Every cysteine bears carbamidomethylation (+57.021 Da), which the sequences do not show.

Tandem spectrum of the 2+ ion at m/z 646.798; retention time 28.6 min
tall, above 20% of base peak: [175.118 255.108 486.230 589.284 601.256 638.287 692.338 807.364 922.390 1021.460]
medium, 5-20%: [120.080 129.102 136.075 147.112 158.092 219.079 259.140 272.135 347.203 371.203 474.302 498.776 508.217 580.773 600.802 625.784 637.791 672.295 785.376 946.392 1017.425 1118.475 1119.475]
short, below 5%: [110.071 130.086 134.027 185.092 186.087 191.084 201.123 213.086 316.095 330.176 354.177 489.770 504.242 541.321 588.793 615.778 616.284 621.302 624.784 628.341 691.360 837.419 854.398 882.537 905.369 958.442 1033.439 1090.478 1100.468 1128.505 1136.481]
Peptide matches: no peptide assigned

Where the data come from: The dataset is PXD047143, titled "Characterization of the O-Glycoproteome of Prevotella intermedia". Origin (species): Prevotella intermedia ATCC 25611 = DSM 20706. Sample conditions: strain: ATCC 25611. Digest: trypsin. Data acquired on Orbitrap Fusion Lumos.